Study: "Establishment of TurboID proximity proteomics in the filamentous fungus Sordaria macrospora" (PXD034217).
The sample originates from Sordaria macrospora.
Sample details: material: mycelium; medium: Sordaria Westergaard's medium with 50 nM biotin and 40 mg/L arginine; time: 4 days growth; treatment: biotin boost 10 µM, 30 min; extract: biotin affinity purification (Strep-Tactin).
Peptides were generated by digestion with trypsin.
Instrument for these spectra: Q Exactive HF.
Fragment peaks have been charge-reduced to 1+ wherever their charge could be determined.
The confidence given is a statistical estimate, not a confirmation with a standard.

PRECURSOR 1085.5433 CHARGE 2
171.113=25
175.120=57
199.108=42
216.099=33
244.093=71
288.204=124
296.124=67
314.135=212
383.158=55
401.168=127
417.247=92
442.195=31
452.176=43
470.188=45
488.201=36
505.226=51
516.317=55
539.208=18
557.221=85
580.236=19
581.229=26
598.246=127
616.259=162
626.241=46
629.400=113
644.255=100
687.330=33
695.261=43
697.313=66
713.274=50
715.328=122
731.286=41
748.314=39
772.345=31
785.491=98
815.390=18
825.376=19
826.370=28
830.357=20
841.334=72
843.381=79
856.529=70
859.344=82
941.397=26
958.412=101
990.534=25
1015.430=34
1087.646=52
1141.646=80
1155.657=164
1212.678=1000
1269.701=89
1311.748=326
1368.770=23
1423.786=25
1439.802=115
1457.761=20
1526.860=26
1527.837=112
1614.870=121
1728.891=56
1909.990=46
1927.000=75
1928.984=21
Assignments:
| m/z | ion |
|---|---|
| 175.120 | y1 +R |
| 288.204 | y2 +L |
| 417.247 | y3 +E |
| 516.317 | y4 +V |
| 629.400 | y5 +L |
| 785.491 | y7 +GV |
| 856.529 | y8 +A |
| 1155.657 | y11 +APM |
| 1212.678 | y12 +G |
| 1311.748 | y13 +V |
| 1439.802 | y14 +Q |
| 1728.891 | y17 +DSS |
| 1927.000 | y19 +PT |
| 244.093 | b2 +AD[Carbamidomethyl] |
| 442.195 | b4 +PT |
| 557.221 | b5 +D |
| 644.255 | b6 +S |
| 731.286 | b7 +S |
| 859.344 | b8 +Q |
| 958.412 | b9 +V |
| 1015.430 | b10 +G |
| 539.208 | b5-H2O |
| 626.241 | b6-H2O |
| 713.274 | b7-H2O |
| 841.334 | b8-H2O |
| 216.099 | a2 |
| 616.259 | a6 |
| 171.113 | PT-CO internal |
| 199.108 | PT internal |
| 296.124 | PTD-H2O internal |
| 314.135 | PTD internal |
| 401.168 | PTDS internal |
| 488.201 | PTDSS internal |
Likeliest peptide: AD[Carbamidomethyl]PTDSSQVGAPMAGVLVELR (50%) or [Carbamidomethyl]-ADPTDSSQVGAPMAGVLVELR (25%)
The fragments leave the site open.
Precursor neutral mass: 2169.072 Da